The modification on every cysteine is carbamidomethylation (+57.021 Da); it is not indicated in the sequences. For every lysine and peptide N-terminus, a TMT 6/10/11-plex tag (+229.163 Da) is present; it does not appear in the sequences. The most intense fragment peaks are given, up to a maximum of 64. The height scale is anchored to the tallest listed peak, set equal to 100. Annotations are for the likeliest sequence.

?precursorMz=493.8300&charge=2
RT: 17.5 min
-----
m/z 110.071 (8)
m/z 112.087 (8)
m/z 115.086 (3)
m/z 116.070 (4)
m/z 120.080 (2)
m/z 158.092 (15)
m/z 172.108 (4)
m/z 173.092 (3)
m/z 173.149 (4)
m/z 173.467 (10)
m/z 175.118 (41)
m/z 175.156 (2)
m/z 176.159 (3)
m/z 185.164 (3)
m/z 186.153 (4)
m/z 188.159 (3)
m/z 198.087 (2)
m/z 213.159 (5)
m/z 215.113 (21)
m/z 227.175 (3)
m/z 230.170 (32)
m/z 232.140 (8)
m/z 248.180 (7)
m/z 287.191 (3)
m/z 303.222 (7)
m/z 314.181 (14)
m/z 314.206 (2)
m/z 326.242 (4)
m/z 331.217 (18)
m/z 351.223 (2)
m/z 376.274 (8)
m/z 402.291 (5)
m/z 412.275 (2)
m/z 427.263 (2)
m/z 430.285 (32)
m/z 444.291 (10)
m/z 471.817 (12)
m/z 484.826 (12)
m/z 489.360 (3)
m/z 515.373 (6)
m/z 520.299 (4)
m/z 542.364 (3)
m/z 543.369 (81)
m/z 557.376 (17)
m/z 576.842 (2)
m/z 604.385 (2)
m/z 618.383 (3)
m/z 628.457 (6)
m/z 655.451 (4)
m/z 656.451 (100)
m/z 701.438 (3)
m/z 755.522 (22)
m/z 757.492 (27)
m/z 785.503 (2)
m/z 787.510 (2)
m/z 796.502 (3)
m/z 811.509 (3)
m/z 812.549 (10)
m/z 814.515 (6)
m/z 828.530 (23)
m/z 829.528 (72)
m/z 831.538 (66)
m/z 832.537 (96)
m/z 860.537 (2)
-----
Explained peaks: [(175.118, "y1 +R"), (232.140, "y2 +G"), (444.291, "y4 +IV"), (557.376, "y5 +I"), (331.217, "b1 +T"), (430.285, "b2 +V"), (543.369, "b3 +I"), (656.451, "b4 +I"), (755.522, "b5 +V"), (812.549, "b6 +G"), (158.092, "y1-NH3"), (215.113, "y2-NH3"), (314.181, "y3-NH3"), (427.263, "y4-NH3"), (412.275, "b2-H2O"), (303.222, "a1"), (402.291, "a2"), (515.373, "a3"), (628.457, "a4"), (484.826, "parent-H2O++"), (185.164, "internal VI-CO"), (213.159, "internal VI"), (227.175, "internal II"), (326.242, "internal VII"), (112.087, "R-NH3 immonium"), (230.170, "whole tag")]
Peptide: TVIIVGR (99%)
Mods: only the fixed ones
Chemical formula: C42[13C]4H84N11[15N]O11
Precursor error: -3.3 ppm
Intensity explained: 54%
Source protein: Ribosomal RNA-processing protein 40 (CTHT_0008000, G0RZX8)
Taxon: Chaetomium thermophilum
Neutral mass: 985.645 Da
Order not shown by the fragments: none

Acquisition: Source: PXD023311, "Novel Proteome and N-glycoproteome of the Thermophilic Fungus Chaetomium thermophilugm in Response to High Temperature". Organism(s): Thermochaetoides thermophila. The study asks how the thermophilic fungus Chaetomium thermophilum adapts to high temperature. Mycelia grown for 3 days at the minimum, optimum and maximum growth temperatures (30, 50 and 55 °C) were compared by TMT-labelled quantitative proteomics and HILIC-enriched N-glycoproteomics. Sample details: strain: CGMCC 3.17990; material: mycelium; medium: CCM medium; time: 3 days growth; temperature: 30, 50 and 55 °C mixed in one TMT set; fraction: 14. Enzyme used for proteolysis: trypsin. Instrument: Q Exactive Plus; fragmentation: HCD.